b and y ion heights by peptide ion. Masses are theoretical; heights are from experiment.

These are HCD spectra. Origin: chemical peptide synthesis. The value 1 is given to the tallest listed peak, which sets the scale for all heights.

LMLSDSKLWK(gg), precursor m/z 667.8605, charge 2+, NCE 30
245.132=0.99 b_2,
261.156=0.46 y_1,
358.216=0.09 b_3,
445.248=0.03 b_4,
447.235=0.38 y_2,
489.256=0.03 y_7++,
545.798=0.20 y_8++,
560.319=0.14 y_3,
647.307=0.01 b_6,
688.414=0.08 y_4,
775.446=0.26 y_5,
888.486=0.12 b_8,
890.473=0.33 y_6,
977.505=1.00 y_7,
1074.565=0.10 b_9,
1090.589=0.97 y_8,
1221.630=0.10 y_9

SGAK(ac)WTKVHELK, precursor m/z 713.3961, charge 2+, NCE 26
147.113=0.19 y_1,
216.098=0.07 b_3,
260.197=0.62 y_2,
386.203=0.55 b_4,
389.239=0.18 y_3,
519.280=0.14 b_9++,
526.298=0.33 y_4,
572.283=0.31 b_5,
583.801=0.77 b_10++,
605.851=0.63 y_9++,
625.367=0.23 y_5,
640.343=1.00 b_11++,
641.369=0.36 y_10++,
669.880=0.26 y_11++,
673.330=0.16 b_6,
753.462=0.24 y_6,
854.509=0.61 y_7,
900.494=0.32 b_8,
1037.553=0.26 b_9,
1040.589=1.00 y_8,
1166.595=0.44 b_10,
1279.679=0.22 b_11

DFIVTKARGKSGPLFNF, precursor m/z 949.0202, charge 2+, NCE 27
166.086=0.07 y_1,
263.103=0.25 b_2,
280.129=0.06 y_2,
376.187=0.39 b_3,
475.255=0.14 b_4,
637.334=0.14 y_5,
694.356=0.14 y_6,
711.896=0.11 y_13++,
735.925=0.44 b_14++,
761.430=0.15 y_14++,
781.388=0.07 y_7,
809.459=1.00 b_15++,
817.972=0.14 y_15++,
866.481=0.69 b_16++,
891.507=0.36 y_16++,
1116.652=0.26 b_10,
1193.643=0.14 y_11,
1203.684=0.10 b_11,
1422.785=0.11 y_13

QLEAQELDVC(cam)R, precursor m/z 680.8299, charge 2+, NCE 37
175.119=0.33 y_1,
242.150=0.20 b_2,
335.150=0.25 y_2,
371.193=0.17 b_3,
434.218=1.00 y_3,
442.230=0.06 b_4,
549.245=0.44 y_4,
662.329=0.54 y_5,
791.372=0.62 y_6,
919.430=0.34 y_7,
990.467=0.60 y_8,
1119.510=0.61 y_9,
1232.594=0.06 y_10

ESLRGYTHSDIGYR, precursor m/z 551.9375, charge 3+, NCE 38
175.119=0.29 y_1,
217.082=0.03 b_2,
312.161=0.01 y_5++,
338.182=0.04 y_2,
395.204=0.29 y_3,
424.206=0.13 y_7++,
472.733=0.09 b_8++,
474.730=0.02 y_8++,
486.267=0.07 b_4,
508.288=1.00 y_4,
516.249=0.07 b_9++,
543.289=0.05 b_5,
556.262=0.04 y_9++,
573.762=0.19 b_10++,
584.773=0.03 y_10++,
623.315=0.36 y_5,
658.815=0.03 b_12++,
706.352=0.16 b_6,
710.347=0.86 y_6,
719.365=0.03 y_12++,
762.881=0.04 y_13++,
807.400=0.43 b_7,
847.406=0.10 y_7,
944.458=0.02 b_8,
948.453=0.03 y_8

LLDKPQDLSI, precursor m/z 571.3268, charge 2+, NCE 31
132.102=0.49 y_1,
219.134=1.00 y_2,
227.175=0.30 b_2,
342.202=0.12 b_3,
405.721=0.18 b_7++,
470.297=0.08 b_4,
672.356=0.34 y_6,
695.409=0.06 b_6,
800.451=0.06 y_7,
810.436=0.84 b_7,
915.478=0.63 y_8,
923.520=0.39 b_8,
1010.552=0.21 b_9,
1028.562=0.17 y_9

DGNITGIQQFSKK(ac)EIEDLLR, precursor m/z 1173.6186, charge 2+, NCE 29
173.056=0.04 b_2,
175.119=0.47 y_1,
287.099=0.86 b_3,
288.203=0.16 y_2,
400.183=0.25 b_4,
401.287=0.79 y_3,
501.230=0.23 b_5,
516.314=0.36 y_4,
558.252=0.38 b_6,
645.357=0.36 y_5,
671.336=0.29 b_7,
758.441=0.28 y_6,
799.394=0.18 b_8,
838.454=0.38 y_13++,
887.483=0.47 y_7,
894.996=0.17 y_14++,
923.507=0.64 y_15++,
927.453=0.11 b_9,
974.031=1.00 y_16++,
1030.573=0.22 y_17++,
1057.589=0.71 y_8,
1074.521=0.05 b_10,
1087.594=0.16 y_18++,
1116.105=0.65 y_19++,
1161.553=0.05 b_11,
1185.684=0.24 y_9,
1272.716=0.74 y_10,
1419.784=0.62 y_11,
1547.843=0.43 y_12,
1588.797=0.11 b_14,
1675.901=0.53 y_13,
1846.007=0.16 y_15,
1947.055=0.17 y_16

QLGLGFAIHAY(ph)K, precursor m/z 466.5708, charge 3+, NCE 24
147.113=0.02 y_1,
242.150=0.05 b_2,
299.623=0.12 y_4++,
356.165=0.03 y_5++,
390.142=0.03 y_2,
391.683=0.09 y_6++,
461.180=0.07 y_3,
465.218=0.10 y_7++,
493.728=1.00 y_8++,
550.270=0.08 y_9++,
578.781=0.57 y_10++,
598.238=0.19 y_4,
635.323=0.06 y_11++,
711.323=0.06 y_5,
986.450=0.05 y_8